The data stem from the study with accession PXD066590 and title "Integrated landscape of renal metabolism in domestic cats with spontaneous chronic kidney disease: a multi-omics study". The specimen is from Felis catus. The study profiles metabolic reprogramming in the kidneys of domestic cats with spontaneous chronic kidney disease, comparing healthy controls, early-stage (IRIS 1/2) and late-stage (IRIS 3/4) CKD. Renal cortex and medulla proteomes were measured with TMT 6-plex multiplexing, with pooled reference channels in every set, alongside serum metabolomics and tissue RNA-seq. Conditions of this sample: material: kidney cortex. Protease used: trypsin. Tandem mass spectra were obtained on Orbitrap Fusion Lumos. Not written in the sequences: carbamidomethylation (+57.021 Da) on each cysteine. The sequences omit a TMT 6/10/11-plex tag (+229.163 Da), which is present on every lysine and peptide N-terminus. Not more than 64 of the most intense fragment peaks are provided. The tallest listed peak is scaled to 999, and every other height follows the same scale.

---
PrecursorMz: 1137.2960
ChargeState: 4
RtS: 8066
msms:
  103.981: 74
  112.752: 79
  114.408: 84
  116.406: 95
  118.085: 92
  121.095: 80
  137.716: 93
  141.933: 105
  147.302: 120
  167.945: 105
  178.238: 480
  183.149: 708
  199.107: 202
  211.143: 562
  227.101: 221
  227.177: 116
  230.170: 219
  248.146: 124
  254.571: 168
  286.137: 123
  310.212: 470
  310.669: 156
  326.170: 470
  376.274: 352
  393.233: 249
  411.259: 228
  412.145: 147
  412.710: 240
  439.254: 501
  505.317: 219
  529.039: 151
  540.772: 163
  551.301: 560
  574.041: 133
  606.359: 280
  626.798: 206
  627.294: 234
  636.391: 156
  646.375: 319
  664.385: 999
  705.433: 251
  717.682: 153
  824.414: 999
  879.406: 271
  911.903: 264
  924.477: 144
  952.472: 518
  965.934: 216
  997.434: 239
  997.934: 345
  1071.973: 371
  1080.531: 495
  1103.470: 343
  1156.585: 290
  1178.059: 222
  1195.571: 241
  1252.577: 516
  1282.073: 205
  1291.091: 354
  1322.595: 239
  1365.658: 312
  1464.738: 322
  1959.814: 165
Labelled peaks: 376.274 y1 +K | 505.317 y2 +E | 606.359 y3 +T | 705.433 y4 +V | 1156.585 y7 +CQY | 997.434 y14++ | 1103.470 y16++ +PD | 1322.595 y20++ | 393.233 b1 +Y | 551.301 b3 +AS | 664.385 b4 +I | 824.414 b5 +C | 952.472 b6 +Q | 1080.531 b7 +Q | 1252.577 b9 +N[Deamidated]G | 1365.658 b10 +L | 1464.738 b11 +V | 646.375 b4-H2O | 636.391 a4 | 924.477 a6 | 183.149 internal PI-CO | 199.107 internal EP-CO | 211.143 internal PI | 227.101 internal EP | 286.137 internal N[Deamidated]GL | 310.212 internal LVP | 326.170 internal VEP | 439.254 internal PIVE | 230.170 tag ion | 997.934 y14++ 13C
Possible peptides:
- YASICQQN[Deamidated]GLVPIVEPEVLPDGDHDM[Oxidation]EHCQYVTEK	98%
Molecular formula: C191[13C]8H307N47[15N]2O66S3; Precursor error: +0.1 ppm; Explained intensity: 66%; Cleavages seen: 17 of 34; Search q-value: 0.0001; Protein: Fructose-bisphosphate aldolase (ALDOB, A0ABI7WN22); Location: 202-236; Protein's organism: Felis catus; Precursor neutral mass: 4545.155 Da; Order not shown by the fragments: A2-S3, N8-G9, P12-E15, P16-L19, P20-D21, G22-H28, C29-Y31